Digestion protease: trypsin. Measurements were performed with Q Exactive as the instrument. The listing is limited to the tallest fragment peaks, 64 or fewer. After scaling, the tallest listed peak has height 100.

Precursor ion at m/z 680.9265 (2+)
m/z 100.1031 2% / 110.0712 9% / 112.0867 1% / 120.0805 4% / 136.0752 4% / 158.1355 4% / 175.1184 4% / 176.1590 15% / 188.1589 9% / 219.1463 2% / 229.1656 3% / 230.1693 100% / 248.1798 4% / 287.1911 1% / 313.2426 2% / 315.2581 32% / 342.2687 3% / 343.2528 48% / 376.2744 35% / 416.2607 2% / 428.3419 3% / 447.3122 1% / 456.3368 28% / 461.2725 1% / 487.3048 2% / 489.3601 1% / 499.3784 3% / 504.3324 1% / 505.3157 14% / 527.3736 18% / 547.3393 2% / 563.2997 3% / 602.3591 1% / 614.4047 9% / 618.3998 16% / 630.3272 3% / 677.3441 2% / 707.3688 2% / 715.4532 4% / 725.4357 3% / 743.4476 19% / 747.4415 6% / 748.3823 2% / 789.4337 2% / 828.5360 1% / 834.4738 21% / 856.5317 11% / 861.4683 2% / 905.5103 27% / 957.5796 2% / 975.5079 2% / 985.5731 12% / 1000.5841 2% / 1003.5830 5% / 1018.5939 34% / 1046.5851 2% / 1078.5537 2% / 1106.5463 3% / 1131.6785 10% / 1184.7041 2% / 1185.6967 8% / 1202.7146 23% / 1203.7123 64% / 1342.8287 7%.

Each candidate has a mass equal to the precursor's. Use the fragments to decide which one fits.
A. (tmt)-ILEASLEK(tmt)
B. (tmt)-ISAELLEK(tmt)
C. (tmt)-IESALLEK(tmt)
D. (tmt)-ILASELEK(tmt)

The answer is (tmt)-ILASELEK(tmt), option D. In terms of matched b and y ions, the counts are 10 for A, 8 for B, 8 for C and 14 for D.

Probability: 0.99
Fragment annotation: 230.1693: intact tag; 343.2528: b1; 376.2744: y1; 1018.5939: y7; 315.2581: a1; 456.3368: b2; 905.5103: y6; 834.4738: y5; 743.4476: b5; 527.3736: b3; 618.3998: y3; 505.3157: y2; 985.5731: b7; 856.5317: b6; 614.4047: b4; 747.4415: y4; 715.4532: a5; 725.4357: b5-H2O; 428.3419: a2; 499.3784: a3; 487.3048: y2-H2O; 957.5796: a7; 1000.5841: y7-H2O; 828.5360: a6